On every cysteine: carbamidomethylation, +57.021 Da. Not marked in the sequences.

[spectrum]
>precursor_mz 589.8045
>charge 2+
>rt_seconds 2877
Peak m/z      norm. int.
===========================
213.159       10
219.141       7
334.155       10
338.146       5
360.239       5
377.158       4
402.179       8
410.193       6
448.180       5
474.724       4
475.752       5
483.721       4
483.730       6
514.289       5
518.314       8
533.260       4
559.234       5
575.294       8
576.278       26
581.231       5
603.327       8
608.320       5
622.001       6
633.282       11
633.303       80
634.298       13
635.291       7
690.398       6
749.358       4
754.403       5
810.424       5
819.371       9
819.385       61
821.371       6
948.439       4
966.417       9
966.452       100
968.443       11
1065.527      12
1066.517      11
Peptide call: IVFWGPSMGGK (confidence 0.99)
Elemental formula: C56H83N13O13S; Calculated monoisotopic mass: 1177.5954 Da; Error: -0.8 ppm; Bond coverage: 5 of 10; Protein: Uncharacterized protein (NEF87_004594, A0ABY6HXQ7); Taxon: Candidatus Lokiarchaeum; Neutral mass: 1177.594 Da
Peak labels: b2 213.159; internal-FW 334.155; y8^2 410.193; y9-H2O^2 474.724; y9^2 483.730; y10^2 533.260; y6 576.278; b5 603.327; y7 633.303; y8 819.385; y9-H2O 948.439; y9 966.452; y10 1065.527

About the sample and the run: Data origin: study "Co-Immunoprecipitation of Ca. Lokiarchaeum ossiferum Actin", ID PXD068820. The sample material stems from Candidatus Lokiarchaeum ossiferum. Recorded for this sample: material: formaldehyde-crosslinked cell lysate; treatment: anti-Lokiactin antibody pull-down; extract: immunoprecipitation, on-bead digest. Proteolysis: trypsin. The mass spectrometer used for acquisition was timsTOF HT.